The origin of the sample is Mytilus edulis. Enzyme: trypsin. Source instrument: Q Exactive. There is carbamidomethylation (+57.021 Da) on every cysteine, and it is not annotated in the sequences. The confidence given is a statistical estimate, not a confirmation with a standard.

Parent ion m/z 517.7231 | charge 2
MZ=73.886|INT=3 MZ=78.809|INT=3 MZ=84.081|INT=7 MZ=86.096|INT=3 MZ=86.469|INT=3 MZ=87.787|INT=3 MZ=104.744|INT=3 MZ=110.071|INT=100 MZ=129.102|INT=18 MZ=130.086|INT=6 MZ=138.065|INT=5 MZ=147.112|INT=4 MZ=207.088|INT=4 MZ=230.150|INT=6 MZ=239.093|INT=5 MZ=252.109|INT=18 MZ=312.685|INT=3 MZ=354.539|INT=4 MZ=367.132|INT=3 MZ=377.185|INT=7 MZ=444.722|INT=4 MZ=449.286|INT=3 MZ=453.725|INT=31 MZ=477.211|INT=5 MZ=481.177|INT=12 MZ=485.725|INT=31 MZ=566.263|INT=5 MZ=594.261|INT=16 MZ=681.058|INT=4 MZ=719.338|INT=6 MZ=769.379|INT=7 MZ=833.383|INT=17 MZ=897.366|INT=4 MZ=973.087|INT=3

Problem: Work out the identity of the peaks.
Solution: 84.081 imm. K-17, 86.096 imm. L/I, 110.071 imm. H, 129.102 y1-18, 130.086 y1-17, 147.112 y1, 230.150 y2-64, 252.109 b2, 367.132 b3, 377.185 y3-64, 481.177 b4, 485.725 precursor-64^2, 566.263 a5, 594.261 b5, 719.338 y6-64, 833.383 y7-64, 897.366 y7

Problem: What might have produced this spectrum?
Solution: HNDNIM[+15.9949]M[+15.9949]K (near certain, 99%)

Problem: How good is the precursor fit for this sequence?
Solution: The calculated m/z equals 517.7233; accordingly, the error equals -0.4 ppm.

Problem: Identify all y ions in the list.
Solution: y1 and y7.

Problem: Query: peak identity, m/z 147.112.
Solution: m/z 147.112 is labelled y1, which refers to the last residue (K), charge 1+.